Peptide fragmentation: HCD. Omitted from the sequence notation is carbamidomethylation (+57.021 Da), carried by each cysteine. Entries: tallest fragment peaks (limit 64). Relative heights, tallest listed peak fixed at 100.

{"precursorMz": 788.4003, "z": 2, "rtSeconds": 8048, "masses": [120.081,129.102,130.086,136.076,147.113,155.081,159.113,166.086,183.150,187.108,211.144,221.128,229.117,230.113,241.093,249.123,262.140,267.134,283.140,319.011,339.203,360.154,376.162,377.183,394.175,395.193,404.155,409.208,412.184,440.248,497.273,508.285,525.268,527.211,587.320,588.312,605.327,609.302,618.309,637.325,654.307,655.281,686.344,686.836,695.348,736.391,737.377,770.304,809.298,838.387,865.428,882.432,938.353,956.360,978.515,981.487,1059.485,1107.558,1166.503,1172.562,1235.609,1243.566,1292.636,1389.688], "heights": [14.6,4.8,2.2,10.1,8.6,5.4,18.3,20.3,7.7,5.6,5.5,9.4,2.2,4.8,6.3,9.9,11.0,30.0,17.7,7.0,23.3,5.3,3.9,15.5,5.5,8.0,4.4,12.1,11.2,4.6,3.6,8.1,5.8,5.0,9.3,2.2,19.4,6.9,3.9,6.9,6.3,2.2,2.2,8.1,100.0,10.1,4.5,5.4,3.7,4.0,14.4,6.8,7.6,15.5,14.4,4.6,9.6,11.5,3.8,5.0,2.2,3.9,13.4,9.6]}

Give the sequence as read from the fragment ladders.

Precursor (2+) at m/z 788.4003: neutral mass 1574.786 Da.

The y-ion series, read from the C-terminus, with a start of 19.018 (water plus a proton):
y1 147.113: +128.095 = K
y2 262.140: +115.027 = D
y3 409.208: +147.068 = F
y5 637.325: +228.117 = possibly D + L/I, or E + V
y6 736.391: +99.066 = V
y7 865.428: +129.037 = E
y8 978.515: +113.087 = L/I
y9 1107.558: +129.043 = E
y10 1235.609: +128.051 = Q
y11 1292.636: +57.027 = G
y12 1389.688: +97.052 = P
From the last y ion to the intact peptide (MH+): 186.11 = possibly S + V

Sequence with mass gaps: [gap 186.11]PGQELEV[gap 228.117]FDK. Leu and Ile weigh the same, so both are written L.

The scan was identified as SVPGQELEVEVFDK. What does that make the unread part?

186.11 Da is SV, whose residues add up to 186.100.
228.117 Da is EV, whose residues add up to 228.111.
Calculated mass 1574.783 Da; observed 1574.786 Da.

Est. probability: 99%
Ion assignments: 695.348 (y(12)^2), 159.113 (a(2)), 283.140 (int(PGQ)), 120.081 (imm. F), 978.515 (y(8)), 865.428 (y(7)), 1292.636 (y(11)), 409.208 (y(3)), 1107.558 (y(9)), 412.184 (int(PGQE)), 262.140 (y(2)), 736.391 (y(6)), 1389.688 (y(12)), 147.113 (y(1)), 686.836 (y(12)-NH3^2), 609.302 (y(10)-H2O^2), 637.325 (y(5)), 654.307 (int(PGQELE)), 525.268 (int(PGQEL)), 187.108 (b(2)), 155.081 (int(PG)), 129.102 (y(1)-H2O), 618.309 (y(10)^2), 1235.609 (y(10)), 686.344 (y(12)-H2O^2), 130.086 (y(1)-NH3), 229.117 (int(EV))